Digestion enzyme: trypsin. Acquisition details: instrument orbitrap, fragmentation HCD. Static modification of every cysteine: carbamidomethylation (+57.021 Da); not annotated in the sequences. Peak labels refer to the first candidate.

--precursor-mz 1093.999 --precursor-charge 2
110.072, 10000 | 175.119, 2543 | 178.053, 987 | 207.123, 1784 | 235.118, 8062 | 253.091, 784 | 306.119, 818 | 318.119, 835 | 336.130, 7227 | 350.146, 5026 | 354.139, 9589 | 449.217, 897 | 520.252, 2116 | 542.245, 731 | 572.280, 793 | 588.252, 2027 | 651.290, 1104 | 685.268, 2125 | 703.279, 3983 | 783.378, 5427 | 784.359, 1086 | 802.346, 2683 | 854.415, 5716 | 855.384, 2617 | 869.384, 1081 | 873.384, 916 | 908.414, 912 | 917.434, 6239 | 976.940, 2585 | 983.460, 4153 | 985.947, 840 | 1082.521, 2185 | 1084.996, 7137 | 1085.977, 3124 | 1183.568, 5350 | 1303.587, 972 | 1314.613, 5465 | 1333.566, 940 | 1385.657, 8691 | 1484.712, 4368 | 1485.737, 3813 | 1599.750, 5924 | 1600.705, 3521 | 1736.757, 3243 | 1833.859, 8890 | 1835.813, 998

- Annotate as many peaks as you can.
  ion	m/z
imm. H	110.072
y(1)	175.119
internal HP-CO	207.123
internal HP	235.118
internal HD	253.091
b(3)-H2O	336.130
internal PHD	350.146
b(3)	354.139
internal PHDV	449.217
internal PHDVA	520.252
y(4)	572.280
b(5)	588.252
internal PHDVAM	651.290
b(6)-H2O	685.268
b(6)	703.279
y(6)	783.378
b(7)	802.346
y(7)	854.415
b(8)-H2O	855.384
b(8)	873.384
y(16)-H2O(2+)	908.414
y(16)(2+)	917.434
y(17)-H2O(2+)	976.940
y(8)	983.460
y(17)(2+)	985.947
y(9)	1082.521
precursor-H2O(2+)	1084.996
y(10)	1183.568
y(11)	1314.613
b(12)	1333.566
y(12)	1385.657
y(13)	1484.712
y(14)	1599.750
y(16)	1833.859

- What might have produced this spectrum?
  1. ESHPHDVAMTVEAPNYYAR (0.99)

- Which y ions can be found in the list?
  y1, y4, y6, y7, y8, y9, y10, y11, y12, y13, y14, y16 and y17.